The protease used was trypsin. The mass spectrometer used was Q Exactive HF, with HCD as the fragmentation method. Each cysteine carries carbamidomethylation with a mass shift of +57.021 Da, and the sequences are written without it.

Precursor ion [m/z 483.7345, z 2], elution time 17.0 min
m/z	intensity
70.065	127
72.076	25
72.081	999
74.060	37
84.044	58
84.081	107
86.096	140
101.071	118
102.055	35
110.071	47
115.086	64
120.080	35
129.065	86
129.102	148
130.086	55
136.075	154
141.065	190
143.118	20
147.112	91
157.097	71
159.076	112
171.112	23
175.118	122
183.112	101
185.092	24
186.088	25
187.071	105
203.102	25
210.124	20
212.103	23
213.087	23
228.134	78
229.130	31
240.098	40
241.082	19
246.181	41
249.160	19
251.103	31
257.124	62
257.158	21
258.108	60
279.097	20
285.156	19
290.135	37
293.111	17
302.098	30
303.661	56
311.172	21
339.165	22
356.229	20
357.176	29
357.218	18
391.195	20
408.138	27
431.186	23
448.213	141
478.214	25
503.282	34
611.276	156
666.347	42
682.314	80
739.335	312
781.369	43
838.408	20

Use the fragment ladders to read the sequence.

The 2+ precursor ion, m/z 483.7345, has neutral mass 965.454 Da.

y series | from C-terminus | start H2O + H+ (19.018):
y1 175.118: +156.100 = R
y3 391.195: +216.077 = maybe D + T, or E + S; order not shown
y4 448.213: +57.018 = G
y5 611.276: +163.063 = Y
y6 682.314: +71.038 = A
y7 739.335: +57.021 = G
y8 838.408: +99.073 = V
Delta (MH+ - last y): 128.05 = maybe Q, or A + G; order not shown

Here is the b series, read from the N-terminus and starting from a proton (1.007):
b? 129.065: +128.058 = maybe Q, or A + G; order not shown
b? 228.134: +99.069 = V
b? 285.156: +57.022 = G

The steps fix <128.058>VGAYG<216.077>R, where a mass stands for residues that they leave open.

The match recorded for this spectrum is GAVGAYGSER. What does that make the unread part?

GA weighs 128.059, for the gap of 128.058.
SE weighs 216.075, for the gap of 216.077.
The peptide's calculated mass is 965.457 Da.

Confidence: 0.99
Interpreted peaks: 175.118 [y1], 391.195 [y3], 448.213 [y4], 611.276 [y5], 682.314 [y6], 739.335 [y7], 838.408 [y8], 129.065 [b2], 228.134 [b3], 285.156 [b4], 431.186 [y4-NH3], 210.124 [b3-H2O], 101.071 [a2], 257.158 [a4], 129.102 [int. VG-CO], 143.118 [int. AV-CO], 157.097 [int. VG], 171.112 [int. AV], 72.081 [Imm-V], 84.044 [Imm-E-H2O], 102.055 [Imm-E], 136.075 [Imm-Y]